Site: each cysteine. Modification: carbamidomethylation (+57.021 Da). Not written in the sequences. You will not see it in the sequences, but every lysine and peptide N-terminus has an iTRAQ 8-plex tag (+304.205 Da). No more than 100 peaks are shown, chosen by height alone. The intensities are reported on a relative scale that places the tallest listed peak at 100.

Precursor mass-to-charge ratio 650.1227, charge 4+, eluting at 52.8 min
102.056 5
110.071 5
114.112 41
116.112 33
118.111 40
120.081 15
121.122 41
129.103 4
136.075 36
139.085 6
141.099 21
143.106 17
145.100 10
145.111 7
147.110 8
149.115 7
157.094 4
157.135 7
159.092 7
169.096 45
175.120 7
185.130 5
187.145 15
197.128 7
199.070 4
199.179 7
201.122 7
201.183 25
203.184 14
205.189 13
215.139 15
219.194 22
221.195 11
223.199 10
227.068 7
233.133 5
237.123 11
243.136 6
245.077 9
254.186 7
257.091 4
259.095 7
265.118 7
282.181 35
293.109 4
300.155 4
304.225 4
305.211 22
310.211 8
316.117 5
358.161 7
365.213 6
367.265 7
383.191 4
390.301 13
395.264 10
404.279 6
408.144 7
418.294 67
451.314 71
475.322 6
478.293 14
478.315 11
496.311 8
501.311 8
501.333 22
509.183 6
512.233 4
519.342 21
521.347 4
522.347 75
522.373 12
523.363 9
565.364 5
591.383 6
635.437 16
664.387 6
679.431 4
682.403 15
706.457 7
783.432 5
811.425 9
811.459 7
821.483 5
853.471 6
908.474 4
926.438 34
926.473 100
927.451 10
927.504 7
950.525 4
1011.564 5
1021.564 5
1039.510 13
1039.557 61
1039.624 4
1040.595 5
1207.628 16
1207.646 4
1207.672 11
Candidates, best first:
* ITYEDLPAIITIEDAIAK [99%]
Modifications: only the fixed ones; Formula: C105[13C]14H197N25[15N]2O36; Calculated monoisotopic mass: 2596.4825 Da; Precursor error: -8.0 ppm; Intensity explained: 61%; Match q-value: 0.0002; Protein's organism: Felis catus; Residues the ladder does not order: E4-D5, P7-A8, I9-A15
Fragment annotation:
mz,ion
451.314,y1 +K
522.347,y2 +A
635.437,y3 +I
418.294,b1 +I
519.342,b2 +T
682.403,b3 +Y
926.473,b5 +ED
1039.557,b6 +L
1207.646,b8 +PA
501.333,b2-18
664.387,b3-18
908.474,b5-18
390.301,a1
1011.564,a6
169.096,internal-PA
187.145,internal-IT-28
197.128,internal-IT-18
215.139,internal-IT
237.123,internal-TY-28
245.077,internal-ED
265.118,internal-TY
282.181,internal-LPA
300.155,internal-DAI
358.161,internal-EDL
395.264,internal-LPAI
496.311,internal-PAIIT
509.183,internal-TYED
102.056,imm(E)
136.075,imm(Y)
305.211,whole tag
114.112,reporter
116.112,reporter
118.111,reporter
121.122,reporter

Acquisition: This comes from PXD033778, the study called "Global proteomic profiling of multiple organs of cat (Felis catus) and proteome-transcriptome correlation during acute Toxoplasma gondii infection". Origin (species): Felis catus. Recorded for this sample: time: 7 days post-infection. Digested with trypsin. These spectra were measured on TripleTOF 5600.